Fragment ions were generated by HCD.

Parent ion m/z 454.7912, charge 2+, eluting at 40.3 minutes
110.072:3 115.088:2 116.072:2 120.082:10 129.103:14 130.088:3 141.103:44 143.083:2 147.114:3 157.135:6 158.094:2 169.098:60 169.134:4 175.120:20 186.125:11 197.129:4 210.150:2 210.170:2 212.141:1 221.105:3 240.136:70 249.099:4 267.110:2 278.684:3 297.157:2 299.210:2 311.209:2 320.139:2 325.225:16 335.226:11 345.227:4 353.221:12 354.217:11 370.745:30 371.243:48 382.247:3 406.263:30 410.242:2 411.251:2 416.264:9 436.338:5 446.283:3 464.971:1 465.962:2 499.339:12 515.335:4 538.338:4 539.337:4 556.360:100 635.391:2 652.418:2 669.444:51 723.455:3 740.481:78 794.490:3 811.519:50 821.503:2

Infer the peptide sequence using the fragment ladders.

With m/z 454.7912 and charge 2+, the precursor has a neutral mass of 907.568 Da.

y-ion series, C-terminus onward, starting at 19.018 (water plus a proton):
y1 175.120: +156.102 = R
y3 371.243: +196.123 = a gap consistent with P + V
y4 499.339: +128.096 = K
y5 556.360: +57.021 = G
y6 669.444: +113.084 = L/I
y7 740.481: +71.037 = A
y8 811.519: +71.038 = A
How far from the last y ion to MH+? 97.06 = P

b ions in order from the N-terminus, measured from a proton (1.007):
b2 169.098: +168.091 = a gap consistent with A + P
b3 240.136: +71.038 = A
b4 353.221: +113.085 = L/I
b5 410.242: +57.021 = G
b6 538.338: +128.096 = K
b7 635.391: +97.053 = P
Step from the final b ion to the whole peptide (MH+ - H2O): 255.17 = a gap consistent with R + V

b 635.391 plus y 175.120 differs from the neutral mass plus two protons by 99.07 = V

Assigned peptide PAALGKPVR, theoretical mass 907.560 Da. The masses do not tell L from I, so that choice is not read from the ladders.

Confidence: 0.99
Annotation:
mz,ion
115.088,internal AA-CO
141.103,a(2)
143.083,internal AA
158.094,y(1)-NH3
169.098,b(2)
169.134,internal PV-CO
175.120,y(1)
186.125,internal GK
197.129,internal PV
212.141,a(3)
240.136,b(3)
278.684,y(5)++
299.210,internal LGK
325.225,a(4)
335.226,y(6)++
353.221,b(4)
354.217,y(3)-NH3
370.745,y(7)++
371.243,y(3)
382.247,a(5)
406.263,y(8)++
410.242,b(5)
499.339,y(4)
538.338,b(6)
539.337,y(5)-NH3
556.360,y(5)
635.391,b(7)
652.418,y(6)-NH3
669.444,y(6)
723.455,y(7)-NH3
740.481,y(7)
794.490,y(8)-NH3
811.519,y(8)